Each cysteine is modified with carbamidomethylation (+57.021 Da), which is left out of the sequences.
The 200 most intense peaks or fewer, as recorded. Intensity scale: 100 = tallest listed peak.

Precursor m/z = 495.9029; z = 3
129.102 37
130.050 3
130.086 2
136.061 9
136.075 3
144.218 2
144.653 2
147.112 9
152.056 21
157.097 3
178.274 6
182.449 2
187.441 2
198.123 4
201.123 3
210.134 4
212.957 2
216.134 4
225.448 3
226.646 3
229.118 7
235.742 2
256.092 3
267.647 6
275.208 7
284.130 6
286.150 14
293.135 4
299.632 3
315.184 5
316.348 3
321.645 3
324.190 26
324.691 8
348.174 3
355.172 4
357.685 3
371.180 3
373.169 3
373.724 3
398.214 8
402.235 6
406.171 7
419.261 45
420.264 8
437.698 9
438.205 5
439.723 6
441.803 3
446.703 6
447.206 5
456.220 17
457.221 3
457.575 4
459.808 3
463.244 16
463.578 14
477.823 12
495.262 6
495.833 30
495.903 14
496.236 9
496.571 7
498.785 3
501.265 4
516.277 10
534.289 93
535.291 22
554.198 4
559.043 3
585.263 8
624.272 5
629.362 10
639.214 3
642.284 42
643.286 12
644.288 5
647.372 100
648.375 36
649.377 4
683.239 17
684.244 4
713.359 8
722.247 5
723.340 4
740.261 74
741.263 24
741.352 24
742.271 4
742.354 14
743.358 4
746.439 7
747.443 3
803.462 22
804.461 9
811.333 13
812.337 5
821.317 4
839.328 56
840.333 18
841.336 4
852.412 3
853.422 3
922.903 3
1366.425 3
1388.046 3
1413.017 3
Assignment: RES(ph)TEGVLDGSKK
Confidence: likely, 70%
Other possibilities: REST(ph)EGVLDGSKK - long shot, 25%
Positional isomers that this scan does not fully resolve.
Observed mass: 1484.687 Da
Peaks accounted for (best match):
m/z 147.112: y1
m/z 275.208: y2
m/z 419.261: y4
m/z 210.134: y4^2
m/z 534.289: y5
m/z 267.647: y5^2
m/z 647.372: y6
m/z 324.190: y6^2
m/z 746.439: y7
m/z 373.724: y7^2
m/z 803.462: y8
m/z 402.235: y8^2
m/z 286.150: b2
m/z 554.198: b4
m/z 683.239: b5
m/z 740.261: b6
m/z 839.328: b7
m/z 129.102: y1-18
m/z 130.086: y1-17
m/z 516.277: y5-18
m/z 629.362: y6-18
m/z 315.184: y6-18^2
m/z 355.172: b3-98
m/z 456.220: b4-98
m/z 585.263: b5-98
m/z 293.135: b5-98^2
m/z 642.284: b6-98
m/z 722.247: b6-18
m/z 321.645: b6-98^2
m/z 741.352: b7-98
m/z 821.317: b7-18
m/z 371.180: b7-98^2
m/z 811.333: a7
m/z 463.244: prec-98^3
m/z 495.903: prec^3
m/z 743.358: prec^2
m/z 157.097: internal GV
m/z 198.123: internal SK-18
m/z 201.123: internal LD-28
m/z 216.134: internal SK
m/z 229.118: internal LD
m/z 373.169: internal LDGS
m/z 324.691: y6^2 M+1
m/z 420.264: y4 M+1
m/z 457.221: b4-98 M+1
m/z 463.578: prec-98^3 M+1
m/z 496.236: prec^3 M+1
m/z 496.571: prec^3 M+2
m/z 535.291: y5 M+1
m/z 643.286: b6-98 M+1
m/z 644.288: b6-98 M+2
m/z 648.375: y6 M+1
m/z 649.377: y6 M+2
m/z 684.244: b5 M+1
m/z 741.263: b6 M+1
m/z 742.271: b6 M+2
m/z 742.354: b7-98 M+1
m/z 747.443: y7 M+1
m/z 804.461: y8 M+1
m/z 812.337: a7 M+1
m/z 840.333: b7 M+1
m/z 841.336: b7 M+2

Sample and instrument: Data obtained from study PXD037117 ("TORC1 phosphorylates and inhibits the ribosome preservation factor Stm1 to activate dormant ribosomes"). The study covers Saccharomyces cerevisiae and Homo sapiens. Sample details: extract: phosphopeptides (Fe(III)-IMAC enrichment). Note that the instrument was Orbitrap Fusion Lumos.